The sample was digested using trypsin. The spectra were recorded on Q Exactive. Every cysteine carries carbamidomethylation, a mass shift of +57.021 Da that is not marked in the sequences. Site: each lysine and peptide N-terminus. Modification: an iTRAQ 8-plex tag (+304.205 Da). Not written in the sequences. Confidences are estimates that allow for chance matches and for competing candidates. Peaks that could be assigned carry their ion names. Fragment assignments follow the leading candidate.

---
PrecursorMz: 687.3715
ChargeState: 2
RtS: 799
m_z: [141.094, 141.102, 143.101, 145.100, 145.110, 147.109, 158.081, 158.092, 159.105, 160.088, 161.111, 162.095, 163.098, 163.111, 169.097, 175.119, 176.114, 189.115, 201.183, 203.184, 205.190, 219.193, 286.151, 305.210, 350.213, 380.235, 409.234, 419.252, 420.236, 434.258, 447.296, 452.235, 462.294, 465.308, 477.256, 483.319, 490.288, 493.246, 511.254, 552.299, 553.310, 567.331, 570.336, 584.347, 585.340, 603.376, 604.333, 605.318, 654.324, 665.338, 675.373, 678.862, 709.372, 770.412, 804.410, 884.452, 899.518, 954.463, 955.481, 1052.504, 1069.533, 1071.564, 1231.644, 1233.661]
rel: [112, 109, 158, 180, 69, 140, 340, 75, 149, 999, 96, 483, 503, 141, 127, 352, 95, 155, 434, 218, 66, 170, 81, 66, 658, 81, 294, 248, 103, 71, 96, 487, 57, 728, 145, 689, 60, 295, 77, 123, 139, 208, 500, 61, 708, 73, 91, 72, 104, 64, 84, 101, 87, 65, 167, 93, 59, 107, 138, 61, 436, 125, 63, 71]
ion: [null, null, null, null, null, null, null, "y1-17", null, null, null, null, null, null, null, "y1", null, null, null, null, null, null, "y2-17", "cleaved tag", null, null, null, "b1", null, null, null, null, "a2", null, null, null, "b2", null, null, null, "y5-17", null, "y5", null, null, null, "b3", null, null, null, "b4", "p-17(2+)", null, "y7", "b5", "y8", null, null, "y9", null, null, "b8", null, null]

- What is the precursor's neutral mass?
  1372.728 Da, the result of (m/z minus 1.00728) times 2.

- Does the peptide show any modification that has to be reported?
  Nope.

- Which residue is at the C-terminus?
  R, arginine.

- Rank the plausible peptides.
  NANAEPAVQR (prob. 99%)

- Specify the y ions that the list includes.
  y1, y5, y7, y8 and y9.